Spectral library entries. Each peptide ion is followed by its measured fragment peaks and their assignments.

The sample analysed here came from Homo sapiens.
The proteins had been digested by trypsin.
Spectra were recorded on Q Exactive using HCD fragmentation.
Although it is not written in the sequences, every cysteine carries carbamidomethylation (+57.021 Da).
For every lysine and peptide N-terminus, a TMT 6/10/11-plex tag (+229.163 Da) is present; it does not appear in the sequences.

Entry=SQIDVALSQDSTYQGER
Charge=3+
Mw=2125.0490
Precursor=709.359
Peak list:
673.37(100) b4;
843.48(55) b6;
178.19(48);
772.44(40) b5;
230.17(33) intact tag;
840.39(29) y7;
175.12(20) y1;
248.18(20);
1170.50(19) y10;
955.41(19) y8;
673.89(15);
445.26(15) b2;
376.28(12);
644.37(12);
361.18(10) y3;
652.31(10) y5;
558.35(10) b3;
120.08(9);
536.31(8);
136.08(8) Y immonium;
783.43(8);
1083.47(8) y9;
343.25(8);
753.35(8) y6;
684.36(7);
331.22(7);
846.39(7);
1259.59(7);
1066.45(7) y9-NH3;
956.56(7) b7;
1283.59(6) y11;
216.10(6) int. SQ;
337.19(6);
695.07(6);
233.12(6);
784.47(6);
489.24(5) y4;
959.47(5);
578.32(5);
176.16(5);
133.04(5);
1923.82(5);
703.73(5);
158.09(5) y1-NH3;
110.07(5);
847.45(5);
595.34(4);
171.08(4);
331.13(4) int. SQD;
314.10(4);
683.38(4);
732.39(4);
431.25(4);
700.36(4);
1188.65(4);
115.09(4);
857.44(4);
770.41(4);
101.07(4) Q immonium;
287.19(4);
386.73(4);
372.73(4);
315.26(4);
269.12(4)
ID confidence: near certain, 99%

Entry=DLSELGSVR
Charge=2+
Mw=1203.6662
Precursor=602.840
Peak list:
674.36(100) b4;
175.12(82) y1;
860.48(78) y8;
1047.55(66);
1046.55(65);
345.20(53) b1;
1050.56(53);
230.17(45) intact tag;
844.46(43) b6;
531.33(42) y5;
931.49(42) b7;
913.48(29) b7-H2O;
1049.56(28);
787.44(28) b5;
593.84(27) prec-H2O 2+;
975.51(24);
747.40(24) y7;
545.31(24) b3;
178.19(20);
158.09(19) y1-NH3;
458.28(19) b2;
646.36(18) a4;
903.50(17) a7;
376.28(17);
257.16(16) y2-NH3;
748.37(13);
566.34(13);
430.29(13) a2;
1029.53(13);
530.82(12);
401.21(12) y4-NH3;
273.21(11);
418.24(11) y4;
587.84(10);
248.18(10);
660.37(9) y6;
619.33(9);
344.19(9) y3-NH3;
159.11(9) int. SV-CO;
142.10(8);
963.46(8);
120.08(8);
835.41(7);
274.19(7) y2;
759.45(7) a5;
505.32(7);
178.18(6);
656.35(6) b4-H2O;
514.30(6) y5-NH3;
226.12(6);
187.11(6) int. SV;
188.16(6);
552.35(6);
1032.54(6);
475.34(6);
842.47(6) y8-H2O;
136.08(6);
852.43(5);
527.30(5) b3-H2O;
817.39(5);
112.09(5) R-NH3 immonium;
528.30(5);
176.16(5);
186.15(5)
ID confidence: near certain, 99%